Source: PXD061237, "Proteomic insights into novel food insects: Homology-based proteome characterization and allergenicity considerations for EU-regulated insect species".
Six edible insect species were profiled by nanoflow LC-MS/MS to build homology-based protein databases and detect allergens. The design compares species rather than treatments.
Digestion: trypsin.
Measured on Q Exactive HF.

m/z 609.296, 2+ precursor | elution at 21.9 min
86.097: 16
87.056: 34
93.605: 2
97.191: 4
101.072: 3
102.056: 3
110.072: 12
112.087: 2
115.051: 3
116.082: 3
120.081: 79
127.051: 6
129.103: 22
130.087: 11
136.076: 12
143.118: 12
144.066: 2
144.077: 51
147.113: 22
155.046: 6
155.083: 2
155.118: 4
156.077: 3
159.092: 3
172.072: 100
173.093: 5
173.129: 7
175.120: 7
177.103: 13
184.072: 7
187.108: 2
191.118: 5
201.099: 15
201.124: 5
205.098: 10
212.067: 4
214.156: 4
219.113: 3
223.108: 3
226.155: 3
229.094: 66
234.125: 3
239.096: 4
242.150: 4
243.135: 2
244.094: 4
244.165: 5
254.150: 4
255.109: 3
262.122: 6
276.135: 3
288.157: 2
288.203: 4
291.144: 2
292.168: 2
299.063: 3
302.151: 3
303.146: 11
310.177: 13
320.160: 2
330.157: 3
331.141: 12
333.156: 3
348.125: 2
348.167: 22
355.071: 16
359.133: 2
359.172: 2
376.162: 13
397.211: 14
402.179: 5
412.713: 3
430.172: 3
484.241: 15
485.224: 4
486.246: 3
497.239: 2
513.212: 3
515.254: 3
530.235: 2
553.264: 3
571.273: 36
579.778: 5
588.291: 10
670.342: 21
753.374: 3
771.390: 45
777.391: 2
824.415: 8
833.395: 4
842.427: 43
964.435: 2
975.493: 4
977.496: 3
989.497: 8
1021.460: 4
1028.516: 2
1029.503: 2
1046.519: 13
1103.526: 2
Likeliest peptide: (+57.02)-GGGFATVSSSYK
Reliability: likely
Neutral mass: 1216.577 Da
Peak assignments: 87.056 -> a1, 115.051 -> b1, 120.081 -> immonium F, 129.103 -> y1-H2O, 130.087 -> y1-NH3, 136.076 -> immonium Y, 144.077 -> a2, 147.113 -> y1, 155.083 -> internal AT-H2O, 172.072 -> b2, 173.093 -> internal AT, 173.129 -> internal TV-CO, 177.103 -> internal GF-CO, 187.108 -> internal VS, 191.118 -> internal FA-CO, 201.099 -> a3, 201.124 -> internal TV, 205.098 -> internal GF, 219.113 -> internal FA, 229.094 -> b3, 276.135 -> internal GFA, 288.157 -> internal TVS, 292.168 -> y2-H2O, 302.151 -> internal FAT-H2O, 310.177 -> y2, 320.160 -> internal FAT, 333.156 -> internal GGFA, 348.167 -> a4, 376.162 -> b4, 397.211 -> y3, 412.713 -> y8-H2O^2, 484.241 -> y4, 486.246 -> y9-H2O^2, 515.254 -> y10-NH3^2, 530.235 -> b6-H2O, 553.264 -> y5-H2O, 571.273 -> y5, 670.342 -> y6, 753.374 -> y7-H2O, 771.390 -> y7, 824.415 -> y8-H2O, 842.427 -> y8, 989.497 -> y9, 1028.516 -> y10-H2O, 1046.519 -> y10